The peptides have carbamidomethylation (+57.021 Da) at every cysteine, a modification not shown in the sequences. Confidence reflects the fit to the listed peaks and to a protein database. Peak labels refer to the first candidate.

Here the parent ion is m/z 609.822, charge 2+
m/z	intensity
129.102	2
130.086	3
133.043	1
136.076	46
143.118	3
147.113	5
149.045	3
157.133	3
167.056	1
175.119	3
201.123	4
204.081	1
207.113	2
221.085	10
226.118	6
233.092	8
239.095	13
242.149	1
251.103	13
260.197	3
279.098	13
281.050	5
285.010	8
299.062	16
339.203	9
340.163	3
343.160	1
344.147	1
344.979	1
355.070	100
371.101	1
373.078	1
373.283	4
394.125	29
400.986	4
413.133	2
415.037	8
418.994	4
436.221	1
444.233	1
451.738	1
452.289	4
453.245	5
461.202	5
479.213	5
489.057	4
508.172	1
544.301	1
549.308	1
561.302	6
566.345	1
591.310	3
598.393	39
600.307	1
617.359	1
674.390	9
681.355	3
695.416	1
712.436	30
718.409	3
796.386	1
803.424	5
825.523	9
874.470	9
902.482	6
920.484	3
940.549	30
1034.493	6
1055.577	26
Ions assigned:
147.11	y1 +K
260.20	y2 +L
373.28	y3 +L
598.39	y5 +PQ
712.44	y6 +N
825.52	y7 +I
940.55	y8 +D
1055.58	y9 +D
279.10	b2 +YD
394.13	b3 +D
129.10	y1-H2O
130.09	y1-NH3
695.42	y6-NH3
251.10	a2
226.12	int. PQ
242.15	int. QL
339.20	int. PQL
340.16	int. NPQ
343.16	int. DIN
344.15	int. DDI
452.29	int. PQLL
453.25	int. INPQ
136.08	Y immonium
Top hit: YDDINPQLLK, 99%
Chemical formula: C55H87N13O18
Matched intensity: 50%
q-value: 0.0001
Stretches of unproven order: P6-Q7

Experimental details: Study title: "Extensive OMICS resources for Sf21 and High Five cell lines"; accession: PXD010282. The study's record names Spodoptera frugiperda and Trichoplusia ni. The peptides come from proteins digested with trypsin. The peak lists were processed by MaxQuant, which moves fragments of known charge to their 1+ m/z.